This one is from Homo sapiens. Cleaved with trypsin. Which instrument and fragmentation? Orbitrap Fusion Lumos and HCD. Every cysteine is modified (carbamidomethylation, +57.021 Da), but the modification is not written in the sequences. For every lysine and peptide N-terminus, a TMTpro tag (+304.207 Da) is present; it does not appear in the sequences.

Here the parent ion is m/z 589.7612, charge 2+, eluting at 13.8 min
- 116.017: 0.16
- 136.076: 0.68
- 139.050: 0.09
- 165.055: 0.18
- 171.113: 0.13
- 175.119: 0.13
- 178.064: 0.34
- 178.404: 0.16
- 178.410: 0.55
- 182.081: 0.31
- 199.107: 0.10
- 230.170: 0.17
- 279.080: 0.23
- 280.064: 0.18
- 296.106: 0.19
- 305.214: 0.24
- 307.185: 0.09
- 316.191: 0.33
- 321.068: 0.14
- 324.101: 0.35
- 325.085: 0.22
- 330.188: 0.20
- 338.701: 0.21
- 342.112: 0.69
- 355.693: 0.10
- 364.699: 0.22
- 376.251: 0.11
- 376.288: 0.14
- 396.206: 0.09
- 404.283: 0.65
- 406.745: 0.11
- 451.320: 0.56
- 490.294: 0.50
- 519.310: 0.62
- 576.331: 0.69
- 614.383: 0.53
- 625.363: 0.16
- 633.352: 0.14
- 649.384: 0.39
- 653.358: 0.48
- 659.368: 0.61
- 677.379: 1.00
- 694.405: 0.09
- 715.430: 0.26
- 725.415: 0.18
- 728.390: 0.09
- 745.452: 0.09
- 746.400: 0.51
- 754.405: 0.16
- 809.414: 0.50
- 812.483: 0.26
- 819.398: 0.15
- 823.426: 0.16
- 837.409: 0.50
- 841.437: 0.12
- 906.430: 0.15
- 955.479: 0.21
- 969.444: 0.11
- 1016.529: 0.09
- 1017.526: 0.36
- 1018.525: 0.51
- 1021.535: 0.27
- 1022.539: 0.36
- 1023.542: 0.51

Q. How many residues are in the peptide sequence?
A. A total of 7 residues.

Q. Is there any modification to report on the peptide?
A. No, there is none to report.

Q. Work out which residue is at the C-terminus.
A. Tyrosine, written Y.

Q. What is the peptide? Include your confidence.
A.
1) VDGTCCY (0.99)

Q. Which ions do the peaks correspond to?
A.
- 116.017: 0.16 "unknown"
- 136.076: 0.68 "Imm-Y"
- 139.050: 0.09 "unknown"
- 165.055: 0.18 "unknown"
- 171.113: 0.13 "unknown"
- 175.119: 0.13 "unknown"
- 178.064: 0.34 "unknown"
- 178.404: 0.16 "unknown"
- 178.410: 0.55 "unknown"
- 182.081: 0.31 "y1"
- 199.107: 0.10 "unknown"
- 230.170: 0.17 "unknown"
- 279.080: 0.23 "unknown"
- 280.064: 0.18 "unknown"
- 296.106: 0.19 "unknown"
- 305.214: 0.24 "cleaved tag"
- 307.185: 0.09 "unknown"
- 316.191: 0.33 "unknown"
- 321.068: 0.14 "unknown"
- 324.101: 0.35 "y2-18"
- 325.085: 0.22 "unknown"
- 330.188: 0.20 "unknown"
- 338.701: 0.21 "unknown"
- 342.112: 0.69 "y2"
- 355.693: 0.10 "unknown"
- 364.699: 0.22 "unknown"
- 376.251: 0.11 "unknown"
- 376.288: 0.14 "a1"
- 396.206: 0.09 "unknown"
- 404.283: 0.65 "b1"
- 406.745: 0.11 "unknown"
- 451.320: 0.56 "unknown"
- 490.294: 0.50 "unknown"
- 519.310: 0.62 "b2"
- 576.331: 0.69 "b3"
- 614.383: 0.53 "unknown"
- 625.363: 0.16 "unknown"
- 633.352: 0.14 "unknown"
- 649.384: 0.39 "a4"
- 653.358: 0.48 "unknown"
- 659.368: 0.61 "b4-18"
- 677.379: 1.00 "b4"
- 694.405: 0.09 "unknown"
- 715.430: 0.26 "unknown"
- 725.415: 0.18 "unknown"
- 728.390: 0.09 "unknown"
- 745.452: 0.09 "unknown"
- 746.400: 0.51 "unknown"
- 754.405: 0.16 "unknown"
- 809.414: 0.50 "a5"
- 812.483: 0.26 "unknown"
- 819.398: 0.15 "b5-18"
- 823.426: 0.16 "unknown"
- 837.409: 0.50 "b5"
- 841.437: 0.12 "unknown"
- 906.430: 0.15 "unknown"
- 955.479: 0.21 "unknown"
- 969.444: 0.11 "unknown"
- 1016.529: 0.09 "unknown"
- 1017.526: 0.36 "unknown"
- 1018.525: 0.51 "unknown"
- 1021.535: 0.27 "unknown"
- 1022.539: 0.36 "unknown"
- 1023.542: 0.51 "unknown"

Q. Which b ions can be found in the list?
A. b1, b2, b3, b4 and b5.

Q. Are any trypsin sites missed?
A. Missed cleavages: none.

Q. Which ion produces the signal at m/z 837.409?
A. The ion observed at m/z 837.409 is b5. It represents the first 5 residues (VDGTC), charge 1+.